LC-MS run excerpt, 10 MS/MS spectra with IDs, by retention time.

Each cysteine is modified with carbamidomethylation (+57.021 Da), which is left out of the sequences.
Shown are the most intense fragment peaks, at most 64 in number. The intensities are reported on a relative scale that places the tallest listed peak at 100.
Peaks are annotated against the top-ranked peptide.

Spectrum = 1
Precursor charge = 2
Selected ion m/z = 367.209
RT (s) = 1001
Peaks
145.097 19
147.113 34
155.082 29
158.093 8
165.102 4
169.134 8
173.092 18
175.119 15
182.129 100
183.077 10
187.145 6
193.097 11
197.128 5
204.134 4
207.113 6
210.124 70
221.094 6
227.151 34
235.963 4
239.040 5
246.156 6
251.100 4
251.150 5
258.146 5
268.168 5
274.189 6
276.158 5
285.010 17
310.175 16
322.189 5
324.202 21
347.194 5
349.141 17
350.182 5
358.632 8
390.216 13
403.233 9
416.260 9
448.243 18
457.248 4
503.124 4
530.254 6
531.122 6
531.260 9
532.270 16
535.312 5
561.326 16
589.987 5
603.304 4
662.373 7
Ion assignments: a_2 = 145.097, y_1 = 147.113, b_2-H2O = 155.082, b_2 = 173.092, y_2-H2O = 258.146, b_3-H2O = 268.168, y_2 = 276.158, y_3 = 347.194, y_4 = 448.243, y_5 = 561.326, y_6 = 662.373
Match: ATLTAEK (prob. 99%)
Cleavages seen: 6 of 6 | Residues the ladder does not order: none

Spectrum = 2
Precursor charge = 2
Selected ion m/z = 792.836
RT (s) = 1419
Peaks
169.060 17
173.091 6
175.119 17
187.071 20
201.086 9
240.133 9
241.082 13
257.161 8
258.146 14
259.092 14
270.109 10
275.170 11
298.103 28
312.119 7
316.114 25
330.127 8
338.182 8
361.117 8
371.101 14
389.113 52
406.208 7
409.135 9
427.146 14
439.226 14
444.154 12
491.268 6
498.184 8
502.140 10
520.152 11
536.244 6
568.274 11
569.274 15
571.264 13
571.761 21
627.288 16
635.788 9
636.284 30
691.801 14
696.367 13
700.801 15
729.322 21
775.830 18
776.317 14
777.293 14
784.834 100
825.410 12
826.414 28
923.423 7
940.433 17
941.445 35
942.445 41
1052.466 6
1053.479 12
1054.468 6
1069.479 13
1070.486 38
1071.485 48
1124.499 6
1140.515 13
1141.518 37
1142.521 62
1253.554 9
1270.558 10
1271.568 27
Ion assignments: b_2-H2O = 169.060, y_1 = 175.119, b_2 = 187.071, b_3-H2O = 298.103, int EEA-H2O = 312.119, b_3 = 316.114, int EEA = 330.127, y_2 = 338.182, b_4-H2O = 427.146, y_3 = 439.226, b_5-H2O = 498.184, y_4 = 568.274, y_5 = 696.367, y_6 = 825.410, y_7 = 940.433, y_8 = 1069.479, y_9 = 1140.515
Match: EGEEAEDEKETYR (prob. 99%)
Cleavages seen: 11 of 12 | Residues the ladder does not order: E1-G2

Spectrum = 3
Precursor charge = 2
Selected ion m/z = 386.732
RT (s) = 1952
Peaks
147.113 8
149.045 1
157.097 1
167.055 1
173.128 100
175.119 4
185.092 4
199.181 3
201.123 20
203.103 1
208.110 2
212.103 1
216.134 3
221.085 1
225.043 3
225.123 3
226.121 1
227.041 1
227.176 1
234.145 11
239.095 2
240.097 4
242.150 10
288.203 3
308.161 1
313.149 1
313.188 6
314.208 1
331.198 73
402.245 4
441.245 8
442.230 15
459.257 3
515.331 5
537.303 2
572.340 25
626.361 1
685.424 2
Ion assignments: y_1 = 147.113, int PS-CO = 157.097, a_2 = 173.128, int PS = 185.092, int LL-CO = 199.181, b_2 = 201.123, y_2-H2O = 216.134, int QP = 226.121, int LL = 227.176, y_2 = 234.145, int LQ = 242.150, int QPS = 313.149, y_3-H2O = 313.188, b_3 = 314.208, y_3 = 331.198, y_4-H2O = 441.245, y_4-NH3 = 442.230, y_4 = 459.257, y_5 = 572.340, y_6 = 685.424
Match: SLLQPSK (prob. 99%)
Cleavages seen: 6 of 6 | Residues the ladder does not order: none

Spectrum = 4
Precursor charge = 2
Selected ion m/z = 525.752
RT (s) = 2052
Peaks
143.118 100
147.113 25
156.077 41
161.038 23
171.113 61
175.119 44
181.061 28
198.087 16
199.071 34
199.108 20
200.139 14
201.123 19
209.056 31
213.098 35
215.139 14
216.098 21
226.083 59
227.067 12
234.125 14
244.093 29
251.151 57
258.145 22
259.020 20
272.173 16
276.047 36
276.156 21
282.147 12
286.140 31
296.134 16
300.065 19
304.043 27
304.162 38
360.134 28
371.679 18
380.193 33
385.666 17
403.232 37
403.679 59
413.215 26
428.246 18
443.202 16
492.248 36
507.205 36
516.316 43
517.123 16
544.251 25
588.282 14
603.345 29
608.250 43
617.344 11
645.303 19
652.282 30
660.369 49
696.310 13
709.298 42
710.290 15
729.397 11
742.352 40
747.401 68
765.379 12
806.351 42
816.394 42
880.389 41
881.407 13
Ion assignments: a_2 = 143.118, y_1 = 147.113, b_2 = 171.113, a_3 = 258.145, b_3 = 286.140, y_4 = 492.248, y_5-CH4SO = 588.282, y_5 = 652.282, y_7-CH4SO = 816.394, y_7 = 880.389
Match: AVDICPTM(ox)K (prob. 98%)
Cleavages seen: 5 of 8 | Residues the ladder does not order: A1-V2, P6-M8

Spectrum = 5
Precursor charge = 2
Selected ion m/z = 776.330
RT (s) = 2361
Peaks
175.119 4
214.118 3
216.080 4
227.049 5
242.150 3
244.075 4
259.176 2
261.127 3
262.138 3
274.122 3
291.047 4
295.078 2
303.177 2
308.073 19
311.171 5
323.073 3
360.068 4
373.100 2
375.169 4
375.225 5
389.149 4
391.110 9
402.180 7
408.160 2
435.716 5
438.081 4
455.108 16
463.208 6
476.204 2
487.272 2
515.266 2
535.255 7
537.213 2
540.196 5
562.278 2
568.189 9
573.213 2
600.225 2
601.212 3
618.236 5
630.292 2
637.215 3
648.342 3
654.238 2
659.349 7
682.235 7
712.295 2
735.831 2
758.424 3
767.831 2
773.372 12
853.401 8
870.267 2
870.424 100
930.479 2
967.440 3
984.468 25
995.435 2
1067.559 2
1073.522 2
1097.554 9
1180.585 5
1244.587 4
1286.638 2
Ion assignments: y_1 = 175.119, int NV = 214.118, b_2-CH4SO = 244.075, int M(ox)L = 261.127, int M(ox)M(ox) = 295.078, y_2 = 303.177, b_2 = 308.073, int PNV = 311.171, int M(ox)LN = 375.169, b_3-CH4SO = 391.110, int M(ox)M(ox)L = 408.160, y_7++ = 435.716, b_3 = 455.108, y_3 = 463.208, a_4 = 540.196, y_4 = 562.278, b_4 = 568.189, b_5-CH4SO = 618.236, a_5 = 654.238, b_5 = 682.235, y_6 = 773.372, y_7-NH3 = 853.401, y_7 = 870.424, y_8-NH3 = 967.440, y_8 = 984.468, y_9 = 1097.554, y_10-CH4SO = 1180.585, y_10 = 1244.587
Match: CM(ox)M(ox)LNPPNVCQR (prob. 99%)
Cleavages seen: 9 of 11 | Residues the ladder does not order: C1-M2, P7-N8

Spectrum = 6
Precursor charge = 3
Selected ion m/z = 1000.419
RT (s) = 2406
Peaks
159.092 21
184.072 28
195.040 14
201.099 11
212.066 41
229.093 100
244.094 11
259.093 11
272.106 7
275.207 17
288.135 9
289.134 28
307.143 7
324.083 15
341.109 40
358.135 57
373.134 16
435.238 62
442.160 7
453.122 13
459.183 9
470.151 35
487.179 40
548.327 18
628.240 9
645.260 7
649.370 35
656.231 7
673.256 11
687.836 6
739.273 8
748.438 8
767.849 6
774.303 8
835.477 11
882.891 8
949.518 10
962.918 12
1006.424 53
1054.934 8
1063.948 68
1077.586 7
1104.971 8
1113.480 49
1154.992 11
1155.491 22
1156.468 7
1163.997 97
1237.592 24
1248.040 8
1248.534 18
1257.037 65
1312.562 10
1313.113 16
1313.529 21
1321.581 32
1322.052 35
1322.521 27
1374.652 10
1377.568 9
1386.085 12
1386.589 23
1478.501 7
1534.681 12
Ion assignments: imm(W) = 159.092, a_2 = 201.099, b_2-NH3 = 212.066, b_2 = 229.093, int NE = 244.094, int EE = 259.093, y_2 = 275.207, int WT = 288.135, int CK = 289.134, b_3-NH3 = 341.109, b_3 = 358.135, int NEE = 373.134, y_3 = 435.238, a_4 = 459.183, b_4-NH3 = 470.151, b_4 = 487.179, y_4 = 548.327, a_5 = 645.260, y_5 = 649.370, b_5-NH3 = 656.231, b_5 = 673.256, y_11++ = 687.836, y_6 = 748.438, y_12++ = 767.849, b_6 = 774.303, y_7 = 835.477, y_14++ = 882.891, y_8 = 949.518, y_15++ = 962.918, y_16++ = 1006.424, y_17-H2O++ = 1054.934, y_17++ = 1063.948, y_9 = 1077.586, y_18-NH3++ = 1104.971, y_18++ = 1113.480, y_19-H2O++ = 1154.992, y_19-NH3++ = 1155.491, y_19++ = 1163.997, y_10 = 1237.592, y_20-H2O++ = 1248.040, y_20-NH3++ = 1248.534, y_20++ = 1257.037, y_21-H2O++ = 1312.562, y_11 = 1374.652, y_22-NH3++ = 1377.568, y_22++ = 1386.085, y_22++ isotope = 1386.589, y_12 = 1534.681
Match: NNEEWTVDSCTECHCQNSVTICKK (prob. 99%)
Cleavages seen: 20 of 23 | Residues the ladder does not order: T11-E12

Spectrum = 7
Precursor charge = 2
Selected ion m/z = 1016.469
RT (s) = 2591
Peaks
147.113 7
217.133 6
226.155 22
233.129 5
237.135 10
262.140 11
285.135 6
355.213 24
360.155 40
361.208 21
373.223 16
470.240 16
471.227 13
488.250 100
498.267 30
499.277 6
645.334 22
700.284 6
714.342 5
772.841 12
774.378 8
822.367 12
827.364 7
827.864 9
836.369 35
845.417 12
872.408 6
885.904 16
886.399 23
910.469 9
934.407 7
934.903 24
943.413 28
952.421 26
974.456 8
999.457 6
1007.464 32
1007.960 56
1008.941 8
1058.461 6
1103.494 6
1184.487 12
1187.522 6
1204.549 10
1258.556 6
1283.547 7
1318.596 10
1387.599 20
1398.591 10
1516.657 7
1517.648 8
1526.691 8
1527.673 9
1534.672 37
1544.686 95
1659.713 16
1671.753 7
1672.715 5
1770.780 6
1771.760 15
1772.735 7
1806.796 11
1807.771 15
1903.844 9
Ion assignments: y_1 = 147.113, b_2 = 226.155, int HV = 237.135, y_2 = 262.140, int FH = 285.135, b_3-H2O = 355.213, int PFD = 360.155, y_3 = 361.208, b_3 = 373.223, b_4-H2O = 470.240, b_4-NH3 = 471.227, b_4 = 488.250, y_4 = 498.267, y_5 = 645.334, b_6 = 714.342, y_13++ = 772.841, y_6 = 774.378, b_14-H2O++ = 827.364, b_14-NH3++ = 827.864, b_14++ = 836.369, y_7 = 845.417, b_15++ = 885.904, b_15++ isotope = 886.399, b_16-H2O++ = 934.407, b_16-NH3++ = 934.903, b_16++ = 943.413, y_16++ = 952.421, y_8 = 974.456, precursor-H2O++ = 1007.464, precursor-NH3++ = 1007.960, y_9 = 1103.494, b_10 = 1187.522, y_10 = 1204.549, b_11 = 1258.556, y_11 = 1318.596, b_12 = 1387.599, b_13-H2O = 1516.657, b_13-NH3 = 1517.648, y_13-H2O = 1526.691, y_13-NH3 = 1527.673, b_13 = 1534.672, y_13 = 1544.686, y_14 = 1659.713, b_15 = 1770.780, y_15 = 1806.796, y_16 = 1903.844
Match: KPFDPENTEEAEFHVDK (prob. 99%)
Cleavages seen: 15 of 16 | Residues the ladder does not order: P5-E6

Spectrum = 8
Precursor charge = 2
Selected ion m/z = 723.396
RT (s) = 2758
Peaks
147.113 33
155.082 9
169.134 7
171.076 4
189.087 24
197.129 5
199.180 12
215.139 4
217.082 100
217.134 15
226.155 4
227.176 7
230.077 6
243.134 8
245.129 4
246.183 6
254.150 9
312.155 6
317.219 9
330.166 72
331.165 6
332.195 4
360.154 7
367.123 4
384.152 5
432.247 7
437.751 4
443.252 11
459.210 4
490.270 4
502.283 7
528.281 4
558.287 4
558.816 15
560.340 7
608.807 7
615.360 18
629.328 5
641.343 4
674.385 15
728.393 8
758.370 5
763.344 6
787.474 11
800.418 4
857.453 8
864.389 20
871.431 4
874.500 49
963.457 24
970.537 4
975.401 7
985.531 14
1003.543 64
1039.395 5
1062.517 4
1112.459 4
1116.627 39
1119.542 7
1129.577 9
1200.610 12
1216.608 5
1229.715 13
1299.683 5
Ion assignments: y_1 = 147.113, a_2 = 189.087, int LL-CO = 199.180, int EL-CO = 215.139, b_2 = 217.082, int LL = 227.176, int EL = 243.134, y_2 = 246.183, b_3-H2O = 312.155, y_3 = 317.219, b_3 = 330.166, y_4 = 432.247, y_8++ = 437.751, b_4 = 443.252, y_10++ = 558.816, y_5 = 560.340, y_11++ = 615.360, b_12-H2O++ = 641.343, y_6 = 674.385, y_7 = 787.474, y_8 = 874.500, y_9-H2O = 985.531, y_9 = 1003.543, y_10 = 1116.627, b_10 = 1129.577, b_11 = 1200.610, y_11 = 1229.715, b_12 = 1299.683
Match: SELLESLNKDAVK (prob. 99%)
Cleavages seen: 11 of 12 | Residues the ladder does not order: S1-E2

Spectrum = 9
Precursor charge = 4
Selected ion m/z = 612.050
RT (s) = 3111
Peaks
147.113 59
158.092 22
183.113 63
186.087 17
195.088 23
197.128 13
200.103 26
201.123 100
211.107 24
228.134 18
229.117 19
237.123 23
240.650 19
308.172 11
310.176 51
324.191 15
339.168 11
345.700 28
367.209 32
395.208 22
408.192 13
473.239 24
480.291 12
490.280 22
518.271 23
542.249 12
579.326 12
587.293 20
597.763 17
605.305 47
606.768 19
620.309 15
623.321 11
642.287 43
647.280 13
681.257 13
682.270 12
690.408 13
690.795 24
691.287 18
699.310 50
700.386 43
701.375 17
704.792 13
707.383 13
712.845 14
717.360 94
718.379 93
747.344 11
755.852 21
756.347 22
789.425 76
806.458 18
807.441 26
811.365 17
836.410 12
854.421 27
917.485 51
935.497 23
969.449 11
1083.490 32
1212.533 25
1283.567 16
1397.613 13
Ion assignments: y_1 = 147.113, int NA-CO = 158.092, int NA = 186.087, int GH = 195.088, int AQ = 200.103, a_2 = 201.123, b_2-H2O = 211.107, int LN = 228.134, b_2 = 229.117, y_3++ = 237.123, int LGH = 308.172, y_2 = 310.176, b_3-H2O = 324.191, int PFY = 408.192, y_3 = 473.239, b_5-H2O = 518.271, y_8++ = 542.249, y_9-H2O++ = 597.763, b_6-H2O = 605.305, y_9++ = 606.768, y_4 = 620.309, b_6 = 623.321, y_10++ = 642.287, y_11-NH3++ = 690.795, y_11++ = 699.310, y_5 = 717.360, y_12-NH3++ = 747.344, y_12++ = 755.852, y_12++ isotope = 756.347, b_8-H2O = 789.425, b_8 = 807.441, y_13-NH3++ = 811.365, y_6 = 854.421, b_9-H2O = 917.485, b_9 = 935.497, y_7 = 969.449, y_8 = 1083.490, y_9 = 1212.533, y_10 = 1283.567, y_11 = 1397.613
Match: EVLGHSIAQLNAENDHPFYYK (prob. 99%)
Cleavages seen: 15 of 20 | Residues the ladder does not order: E1-V2, L3-S6, I7-A8

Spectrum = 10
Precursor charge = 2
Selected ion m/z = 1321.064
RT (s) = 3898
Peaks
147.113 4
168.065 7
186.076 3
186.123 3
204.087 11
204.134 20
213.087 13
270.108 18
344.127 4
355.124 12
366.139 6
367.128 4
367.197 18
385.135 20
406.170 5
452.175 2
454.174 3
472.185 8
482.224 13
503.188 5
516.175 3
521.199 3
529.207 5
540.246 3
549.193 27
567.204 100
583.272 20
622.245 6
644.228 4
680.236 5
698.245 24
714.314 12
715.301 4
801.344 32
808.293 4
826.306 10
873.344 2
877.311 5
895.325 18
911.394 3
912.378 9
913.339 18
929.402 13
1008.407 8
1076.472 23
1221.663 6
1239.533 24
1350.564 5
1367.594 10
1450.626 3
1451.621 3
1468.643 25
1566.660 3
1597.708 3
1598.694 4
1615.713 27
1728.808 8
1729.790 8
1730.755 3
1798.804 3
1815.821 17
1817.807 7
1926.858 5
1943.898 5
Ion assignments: y_1 = 147.113, y_2-H2O = 186.123, y_2 = 204.134, int PD = 213.087, a_3 = 270.108, int PDM = 344.127, b_4 = 355.124, y_3 = 367.197, int DGPD = 385.135, b_5 = 452.175, int PDMQ = 472.185, y_4 = 482.224, int FTQY = 540.246, b_6-H2O = 549.193, b_6 = 567.204, y_5 = 583.272, b_7-H2O = 680.236, b_7 = 698.245, y_6 = 714.314, y_7 = 801.344, b_8-H2O = 808.293, b_8 = 826.306, b_9-H2O = 895.325, y_8-H2O = 911.394, y_8-NH3 = 912.378, b_9 = 913.339, y_8 = 929.402, b_10-H2O = 1008.407, y_9 = 1076.472, y_10 = 1239.533, y_11-NH3 = 1350.564, y_11 = 1367.594, y_12-H2O = 1450.626, y_12-NH3 = 1451.621, y_12 = 1468.643, y_13-H2O = 1597.708, y_13-NH3 = 1598.694, y_13 = 1615.713, y_14 = 1728.808, y_15-NH3 = 1798.804, y_15 = 1815.821, y_16-NH3 = 1926.858, y_16 = 1943.898
Match: (pyro)-QADGPDMQSLFTQYFQSMTDYGK (prob. 99%)
Cleavages seen: 19 of 22 | Residues the ladder does not order: Q1-G4

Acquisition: Source organism: Mus musculus. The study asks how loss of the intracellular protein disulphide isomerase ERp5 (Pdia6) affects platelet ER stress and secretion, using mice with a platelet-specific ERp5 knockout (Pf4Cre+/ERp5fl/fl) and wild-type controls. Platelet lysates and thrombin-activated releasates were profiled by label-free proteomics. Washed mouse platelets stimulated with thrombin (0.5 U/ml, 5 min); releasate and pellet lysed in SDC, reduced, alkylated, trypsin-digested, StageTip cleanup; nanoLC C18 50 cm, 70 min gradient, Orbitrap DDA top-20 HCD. Sample conditions: genotype: wild type; material: platelet releasate; treatment: thrombin 0.5 U/ml; time: 5 min; sex: male. Digest: trypsin. MS/MS on Q Exactive HF, fragmentation by HCD.